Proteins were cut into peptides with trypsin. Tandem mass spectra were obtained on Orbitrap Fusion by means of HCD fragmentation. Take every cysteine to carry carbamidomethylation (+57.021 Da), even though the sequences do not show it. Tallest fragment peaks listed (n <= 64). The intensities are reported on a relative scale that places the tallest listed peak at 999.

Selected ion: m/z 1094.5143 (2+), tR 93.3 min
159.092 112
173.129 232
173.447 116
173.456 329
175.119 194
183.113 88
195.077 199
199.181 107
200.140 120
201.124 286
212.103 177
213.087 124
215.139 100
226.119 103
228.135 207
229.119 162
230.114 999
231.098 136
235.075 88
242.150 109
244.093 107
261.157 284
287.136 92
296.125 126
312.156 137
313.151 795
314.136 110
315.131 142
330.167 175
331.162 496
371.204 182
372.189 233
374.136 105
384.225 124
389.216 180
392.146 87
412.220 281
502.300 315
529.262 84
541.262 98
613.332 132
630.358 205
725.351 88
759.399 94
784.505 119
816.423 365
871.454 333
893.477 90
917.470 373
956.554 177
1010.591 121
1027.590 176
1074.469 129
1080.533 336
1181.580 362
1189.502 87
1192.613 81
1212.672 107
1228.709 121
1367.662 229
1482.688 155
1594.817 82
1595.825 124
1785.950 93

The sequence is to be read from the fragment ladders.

Precursor m/z = 1094.5143, charge = 2+, neutral mass = 2187.014 Da.

y series, C-terminal residue first, counted from water plus a proton (19.018):
y2 261.157: +242.139 = a gap that may be E + L/I, or K + N (this step gives no order)
y3 389.216: +128.059 = Q
y4 502.300: +113.084 = L/I
y5 630.358: +128.058 = Q
y6 759.399: +129.041 = E
y7 816.423: +57.024 = G
y8 917.470: +101.047 = T
y9 1080.533: +163.063 = Y
y10 1181.580: +101.047 = T
y11 1367.662: +186.082 = W
y12 1482.688: +115.026 = D
Mass difference, last y ion to MH+: 705.33 = a stretch of undetermined residues

b series read N-terminus first; origin at a proton (1.007):
b2 230.114: +229.107 = a gap that may be Q + T (this step gives no order)
b3 331.162: +101.048 = T

Between the cleavages of b 331.162 and y 1482.688, by the precursor mass: 375.18 = a stretch of undetermined residues

Combined: (229.107 Da)T(375.18 Da)DWTYTGEQLQ(242.139 Da). These steps give only the mass of each gap. Any L could be I.

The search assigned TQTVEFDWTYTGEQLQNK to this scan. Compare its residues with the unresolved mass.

The gap of 229.107 is TQ, calculated 229.106.
The gap of 375.18 is VEF, calculated 375.179.
The gap of 242.139 is NK, calculated 242.138.
Peptide mass: 2187.012 Da (calculated).

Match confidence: almost certain
Identified fragments:
159.09 → W immonium
173.13 → internal TV-CO
183.11 → internal TV-H2O
201.12 → internal TV
212.10 → b2-H2O
213.09 → b2-NH3
229.12 → internal VE
230.11 → b2
242.15 → internal QL
261.16 → y2
312.16 → internal TVE-H2O
313.15 → b3-H2O
314.14 → b3-NH3
315.13 → internal GEQ
330.17 → internal TVE
331.16 → b3
371.20 → y3-H2O
372.19 → y3-NH3
374.14 → internal EFD-H2O
389.22 → y3
392.15 → internal EFD
412.22 → b4-H2O
502.30 → y4
541.26 → b5-H2O
613.33 → y5-NH3
630.36 → y5
759.40 → y6
816.42 → y7
917.47 → y8
1080.53 → y9
1181.58 → y10
1367.66 → y11
1482.69 → y12